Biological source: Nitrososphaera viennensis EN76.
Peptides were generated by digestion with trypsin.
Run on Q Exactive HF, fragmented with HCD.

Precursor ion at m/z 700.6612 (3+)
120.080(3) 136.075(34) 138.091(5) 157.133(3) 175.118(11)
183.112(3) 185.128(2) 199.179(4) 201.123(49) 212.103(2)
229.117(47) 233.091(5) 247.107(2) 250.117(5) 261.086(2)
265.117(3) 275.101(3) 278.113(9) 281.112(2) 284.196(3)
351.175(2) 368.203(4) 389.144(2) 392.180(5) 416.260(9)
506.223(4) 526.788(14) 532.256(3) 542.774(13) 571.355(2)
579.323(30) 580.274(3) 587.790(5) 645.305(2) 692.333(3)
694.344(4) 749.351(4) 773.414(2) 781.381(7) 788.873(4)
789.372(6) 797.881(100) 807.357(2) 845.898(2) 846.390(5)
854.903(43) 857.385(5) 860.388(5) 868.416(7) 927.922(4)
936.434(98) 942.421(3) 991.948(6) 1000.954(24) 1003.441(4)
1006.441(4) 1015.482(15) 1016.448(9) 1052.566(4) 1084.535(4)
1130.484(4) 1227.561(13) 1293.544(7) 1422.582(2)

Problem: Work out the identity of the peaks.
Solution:
mz,ion
120.080,imm F
136.075,imm Y
157.133,IA-CO internal
175.118,y1
185.128,IA internal
201.123,a2
212.103,NP internal
229.117,b2
250.117,YN-CO internal
278.113,YN internal
368.203,PNR internal
392.180,b3
416.260,y4
506.223,b4
579.323,y5
692.333,y12(2+)
694.344,y6
749.351,y13(2+)
781.381,y7
788.873,y14-H2O(2+)
789.372,y14-NH3(2+)
797.881,y14(2+)
845.898,y15-H2O(2+)
846.390,y15-NH3(2+)
854.903,y15(2+)
868.416,y8
927.922,b16(2+)
936.434,y16(2+)
991.948,y17-H2O(2+)
1000.954,y17(2+)
1015.482,y9
1227.561,y11

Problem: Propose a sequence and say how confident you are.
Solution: VEYNPNRPDFSSDYGIAR (very high, 99%)

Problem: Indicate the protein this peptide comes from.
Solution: phenylalanine--tRNA ligase (pheT, A0A060HFR5), residues 44 to 61.